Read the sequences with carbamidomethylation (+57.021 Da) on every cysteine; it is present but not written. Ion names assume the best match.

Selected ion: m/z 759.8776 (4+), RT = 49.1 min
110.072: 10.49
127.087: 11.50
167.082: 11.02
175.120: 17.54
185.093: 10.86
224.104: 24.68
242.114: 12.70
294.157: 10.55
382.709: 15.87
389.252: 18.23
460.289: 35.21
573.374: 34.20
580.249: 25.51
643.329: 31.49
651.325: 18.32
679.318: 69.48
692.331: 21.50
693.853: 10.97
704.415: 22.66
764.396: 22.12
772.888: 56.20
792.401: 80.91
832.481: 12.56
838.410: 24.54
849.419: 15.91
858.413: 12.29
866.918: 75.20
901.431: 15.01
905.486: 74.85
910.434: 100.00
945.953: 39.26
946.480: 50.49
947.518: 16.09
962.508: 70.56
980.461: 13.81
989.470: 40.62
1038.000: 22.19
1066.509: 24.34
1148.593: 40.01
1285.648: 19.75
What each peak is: 175.12 is y1 +R, 389.25 is y3 +TL, 460.29 is y4 +A, 573.37 is y5 +L, 1148.59 is y9, 1285.65 is y10 +H, 643.33 is y10^2+, 693.85 is y11^2+ +T, 772.89 is y13^2+ +GT, 838.41 is y14^2+ +M, 866.92 is y15^2+ +G, 910.43 is y16^2+ +S, 945.95 is y17^2+ +A, 989.47 is y18^2+ +S, 1066.51 is y20^2+ +GP, 580.25 is b6, 679.32 is b7 +V, 792.40 is b8 +I, 905.49 is b9 +I, 962.51 is b10 +G, 1038.00 is b21^2+, 692.33 is b21^3+, 858.41 is y15-NH3^2+, 901.43 is y16-H2O^2+, 980.46 is y18-H2O^2+, 651.33 is a7, 167.08 is int PS-H2O, 185.09 is int PS, 224.10 is int GPS-H2O, 242.11 is int GPS, 294.16 is int VGH, 110.07 is imm(H)
Candidate: GDNVGHVIIGPSASGMGTTHWNQM[Oxidation]LATLR
Confidence: fair, 80%
Next best: GDNVGHVIIGPSASGMGTTHW[Oxidation]NQMLATLR (speculative, 15%)
Protein match: Synaptotagmin-12 (SYT12, Q8IV01)
Location: 381-409
Taxon: Homo sapiens
Precursor neutral mass: 3035.481 Da

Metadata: Origin (species): Homo sapiens. Enzyme used for proteolysis: trypsin. Fragmentation method: HCD.